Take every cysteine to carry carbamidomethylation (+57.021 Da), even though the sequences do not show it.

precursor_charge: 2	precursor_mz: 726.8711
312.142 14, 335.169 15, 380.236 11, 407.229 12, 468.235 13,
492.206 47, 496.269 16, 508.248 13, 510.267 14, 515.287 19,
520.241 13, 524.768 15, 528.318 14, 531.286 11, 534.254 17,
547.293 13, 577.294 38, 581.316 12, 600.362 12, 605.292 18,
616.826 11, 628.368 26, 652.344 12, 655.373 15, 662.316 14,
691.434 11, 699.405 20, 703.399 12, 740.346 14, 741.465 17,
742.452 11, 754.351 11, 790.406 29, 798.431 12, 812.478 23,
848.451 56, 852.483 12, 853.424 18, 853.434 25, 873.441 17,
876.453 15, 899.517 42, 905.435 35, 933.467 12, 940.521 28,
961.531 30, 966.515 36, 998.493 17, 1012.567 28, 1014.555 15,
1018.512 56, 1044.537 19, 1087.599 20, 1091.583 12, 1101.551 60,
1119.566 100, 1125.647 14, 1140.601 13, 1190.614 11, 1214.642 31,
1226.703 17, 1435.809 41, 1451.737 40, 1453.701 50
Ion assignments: b5 = 492.21, a6 = 577.29, b6 = 605.29, b12^2 = 616.83, b13^2 = 652.34, b7 = 662.32, b8 = 790.41, y8 = 848.45, b9 = 905.44, y9 = 961.53, b10 = 1018.51, b11-H2O = 1101.55, b11 = 1119.57, b12-H2O = 1214.64
Leading candidate: AAGYELGKDITLAM
Probability correct: 99%
PTMs: none
Theoretical neutral mass: 1451.7330 Da
Precursor mass error: -3.7 ppm
Intensity explained: 37%
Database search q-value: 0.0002
Protein: Enolase (eno, P0A6Q1)
Residues: 232-245
Taxon: Escherichia coli
Cleavage: one end was not made by the enzyme

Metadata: Organisms in this study: Saccharomyces cerevisiae and Escherichia coli str. K-12 substr. W3110. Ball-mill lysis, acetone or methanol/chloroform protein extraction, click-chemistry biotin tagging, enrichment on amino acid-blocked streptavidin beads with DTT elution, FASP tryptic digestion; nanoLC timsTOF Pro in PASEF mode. The sample: extract: newly synthesised protein eluate (amino acid-blocked streptavidin beads). Cleavage enzyme: trypsin. Instrument of acquisition: Bruker Daltonics timsTOF series.